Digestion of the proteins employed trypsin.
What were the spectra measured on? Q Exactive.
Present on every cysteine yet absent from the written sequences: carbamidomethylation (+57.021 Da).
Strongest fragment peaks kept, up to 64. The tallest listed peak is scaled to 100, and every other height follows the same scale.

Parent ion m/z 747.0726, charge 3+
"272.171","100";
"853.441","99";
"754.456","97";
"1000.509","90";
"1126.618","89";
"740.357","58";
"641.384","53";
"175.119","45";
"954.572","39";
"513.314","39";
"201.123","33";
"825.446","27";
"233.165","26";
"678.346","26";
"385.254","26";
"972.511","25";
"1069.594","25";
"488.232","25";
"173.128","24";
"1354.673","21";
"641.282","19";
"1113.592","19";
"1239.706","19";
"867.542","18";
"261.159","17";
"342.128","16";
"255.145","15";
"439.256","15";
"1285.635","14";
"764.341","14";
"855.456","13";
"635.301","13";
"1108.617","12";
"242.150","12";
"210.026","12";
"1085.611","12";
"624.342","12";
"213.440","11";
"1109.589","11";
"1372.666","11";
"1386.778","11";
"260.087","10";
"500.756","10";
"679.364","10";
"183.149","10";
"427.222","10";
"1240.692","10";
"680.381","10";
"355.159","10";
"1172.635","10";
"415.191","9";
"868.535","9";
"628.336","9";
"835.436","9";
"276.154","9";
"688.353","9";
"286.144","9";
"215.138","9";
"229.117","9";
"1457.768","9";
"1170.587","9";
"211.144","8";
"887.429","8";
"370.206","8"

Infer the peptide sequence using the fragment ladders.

From precursor m/z 747.0726 and charge 3+, the neutral mass comes to 2238.196 Da.

Series: y; read from: C-terminus; start: water plus a proton (19.018):
y1 175.119: +156.101 = R
y2 272.171: +97.052 = P
y3 385.254: +113.083 = L/I
y4 513.314: +128.060 = Q
y6 754.456: +241.142 = a gap that could be L/I + Q
y7 867.542: +113.086 = L/I
y8 954.572: +87.030 = S
y9 1069.594: +115.022 = D
y10 1126.618: +57.024 = G
y11 1239.706: +113.088 = L/I
y12 1386.778: +147.072 = F
MH+ - last y ion: 852.43 = an open gap

b fragments, read from the N-terminus, starting with one proton (1.007):
b? 415.191: +414.184 = an open gap
b? 641.282: +226.091 = a gap that could be E + P
b? 740.357: +99.075 = V
b? 853.441: +113.084 = L/I
b? 1000.509: +147.068 = F
b? 1113.592: +113.083 = L/I
b? 1285.635: +172.043 = a gap that could be D + G
b? 1372.666: +87.031 = S

From these steps alone: {414.184}{226.091}VLFLGDSL{241.142}QLPR. Leu and Ile weigh the same, so both are written L.

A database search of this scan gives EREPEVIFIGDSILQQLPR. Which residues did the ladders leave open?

ERE weighs 414.186, for the gap of 414.184.
PE weighs 226.095, for the gap of 226.091.
LQ weighs 241.143, for the gap of 241.142.
Whole peptide: calculated 2238.201 Da, measured 2238.196.

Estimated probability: 99%
Matched peaks:
y2 272.171
b7 853.441
y6 754.456
b8 1000.509
y10 1126.618
b6 740.357
y1 175.119
y8 954.572
y4 513.314
SI internal 201.123
a7 825.446
IF-CO internal 233.165
y3 385.254
a8 972.511
y9 1069.594
SI-CO internal 173.128
b12-H2O 1354.673
b5 641.282
b9 1113.592
y11 1239.706
y7 867.542
IF internal 261.159
y2-NH3 255.145
PEVI internal 439.256
b11 1285.635
y10-H2O 1108.617
LQ internal 242.150
y5-NH3 624.342
y10-NH3 1109.589
b12 1372.666
y12 1386.778
GDS internal 260.087
b8^2+ 500.756
LP-CO internal 183.149
b7^2+ 427.222
b3 415.191
b7-H2O 835.436
EV internal 229.117
LP internal 211.144
LQQ internal 370.206